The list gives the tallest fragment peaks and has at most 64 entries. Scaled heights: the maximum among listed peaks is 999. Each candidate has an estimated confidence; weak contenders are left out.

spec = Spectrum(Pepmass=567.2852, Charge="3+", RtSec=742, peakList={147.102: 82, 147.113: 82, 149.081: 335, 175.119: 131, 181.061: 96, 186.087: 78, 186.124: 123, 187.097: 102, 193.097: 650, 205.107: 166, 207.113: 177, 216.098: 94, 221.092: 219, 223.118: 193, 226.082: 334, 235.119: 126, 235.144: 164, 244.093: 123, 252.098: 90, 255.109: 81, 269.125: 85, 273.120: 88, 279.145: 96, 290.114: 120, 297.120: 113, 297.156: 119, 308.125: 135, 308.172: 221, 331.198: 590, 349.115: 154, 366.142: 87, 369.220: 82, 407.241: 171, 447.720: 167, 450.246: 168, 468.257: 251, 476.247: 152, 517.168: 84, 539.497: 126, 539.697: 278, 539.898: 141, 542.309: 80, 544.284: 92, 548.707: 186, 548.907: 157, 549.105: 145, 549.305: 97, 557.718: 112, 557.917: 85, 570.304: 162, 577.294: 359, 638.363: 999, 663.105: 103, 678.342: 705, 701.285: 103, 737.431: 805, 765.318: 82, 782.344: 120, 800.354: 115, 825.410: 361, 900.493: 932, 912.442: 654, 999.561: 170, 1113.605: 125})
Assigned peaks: 147.11 (y1); 331.20 (y3); 468.26 (y4); 638.36 (y6); 737.43 (y7); 369.22 (y7^2); 900.49 (y8); 999.56 (y9); 1113.61 (y10); 244.09 (b2); 701.29 (b7); 800.35 (b8); 450.25 (y4-18); 226.08 (b2-18); 297.12 (b3-18); 782.34 (b8-18); 216.10 (a2); 255.11 (NGT-18 internal); 273.12 (NGT internal); 308.17 (GIH internal); 407.24 (VGIH internal); 476.25 (NVYV internal)
Call: ENANGTNVYVGIHPSK, 0.99
PTMs: none; Molecular formula: C73H114N22O25; Calculated mass: 1698.8325 Da; Precursor error: +0.7 ppm; Backbone bonds with an ion: 9 of 15; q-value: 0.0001; From protein: GEO07453p1 (RpL26, Q9VVU2); Taxon: Drosophila melanogaster; Stretches of unproven order: E1-N2, A3-T6, G11-I12, P14-S15

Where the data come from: The sample derives from Drosophila melanogaster. Sample conditions: material: ovary; genotype: transgenic Zucchini-TurboID; treatment: bait: Zucchini-TurboID; extract: streptavidin-enriched biotinylated peptides. Digestion: trypsin. The instrument in this experiment was Orbitrap Eclipse; ions were fragmented by HCD.